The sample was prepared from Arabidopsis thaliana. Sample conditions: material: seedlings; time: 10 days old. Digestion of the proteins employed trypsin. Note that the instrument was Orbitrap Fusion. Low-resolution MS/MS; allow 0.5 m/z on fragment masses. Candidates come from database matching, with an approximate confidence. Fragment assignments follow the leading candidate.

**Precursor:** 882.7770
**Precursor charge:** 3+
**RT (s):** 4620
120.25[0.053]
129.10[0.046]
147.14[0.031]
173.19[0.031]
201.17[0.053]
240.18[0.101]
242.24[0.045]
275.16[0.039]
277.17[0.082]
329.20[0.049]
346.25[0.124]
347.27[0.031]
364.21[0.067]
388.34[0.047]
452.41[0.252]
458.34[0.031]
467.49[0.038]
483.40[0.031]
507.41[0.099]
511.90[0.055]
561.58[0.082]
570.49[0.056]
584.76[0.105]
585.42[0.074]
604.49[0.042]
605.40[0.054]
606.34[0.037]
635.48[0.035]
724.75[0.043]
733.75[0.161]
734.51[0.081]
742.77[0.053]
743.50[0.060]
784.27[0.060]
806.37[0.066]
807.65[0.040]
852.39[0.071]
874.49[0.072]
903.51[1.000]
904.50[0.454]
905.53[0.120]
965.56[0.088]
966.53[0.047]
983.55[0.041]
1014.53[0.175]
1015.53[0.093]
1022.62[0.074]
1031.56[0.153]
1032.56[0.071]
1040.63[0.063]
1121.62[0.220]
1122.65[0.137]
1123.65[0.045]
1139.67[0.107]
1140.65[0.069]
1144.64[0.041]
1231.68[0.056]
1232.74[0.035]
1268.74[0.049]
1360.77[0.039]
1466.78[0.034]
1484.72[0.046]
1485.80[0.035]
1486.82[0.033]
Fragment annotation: {"120.25": "immonium F", "147.14": "y1", "201.17": "y2-NH3", "240.18": "b2-H2O", "275.16": "y3", "388.34": "y4", "452.41": "y9++", "561.58": "b11-H2O++", "570.49": "b11++", "585.42": "b5", "604.49": "y6", "806.37": "y8", "852.39": "b8-H2O", "903.51": "y9", "904.50": "y9 M+1", "965.56": "b9-H2O", "983.55": "b9", "1014.53": "y10-NH3", "1015.53": "y10-NH3 M+1", "1031.56": "y10", "1032.56": "y10 M+1", "1040.63": "b10", "1139.67": "b11", "1140.65": "b11 M+1", "1144.64": "y11", "1231.68": "y12", "1232.74": "y12 M+1", "1268.74": "b12-H2O", "1360.77": "y13", "1484.72": "b14-H2O"}
Assignment: (ac)-SKPETGEVIGVFESLQPSDTDLGAK
Certainty: leaning
Precursor neutral mass: 2645.309 Da